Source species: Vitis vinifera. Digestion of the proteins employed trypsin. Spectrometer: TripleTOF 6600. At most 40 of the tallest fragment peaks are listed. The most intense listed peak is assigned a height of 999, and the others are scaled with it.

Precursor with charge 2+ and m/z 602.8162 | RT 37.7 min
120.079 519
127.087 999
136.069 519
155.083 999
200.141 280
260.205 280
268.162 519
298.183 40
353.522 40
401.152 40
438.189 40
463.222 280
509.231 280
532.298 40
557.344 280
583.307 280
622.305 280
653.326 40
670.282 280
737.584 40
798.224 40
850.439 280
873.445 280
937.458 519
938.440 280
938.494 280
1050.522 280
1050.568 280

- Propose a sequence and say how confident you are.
  GPLSLDLASM(+15.99)GK, 0.99

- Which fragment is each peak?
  [(127.087, "a(2)+"), (155.083, "b(2)+"), (268.162, "b(3)+"), (937.458, "y(9)+"), (509.231, "y(5)+"), (583.307, "b(6)+"), (622.305, "y(6)+"), (850.439, "y(8)+"), (1050.568, "y(10)+"), (438.189, "y(4)+")]

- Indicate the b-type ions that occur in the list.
  b2, b3 and b6.

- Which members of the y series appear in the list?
  y4, y5, y6, y8, y9 and y10.

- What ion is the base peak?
  m/z 127.087 is assigned as a(2)+, that is, the first 2 residues (GP), charge 1+, minus CO.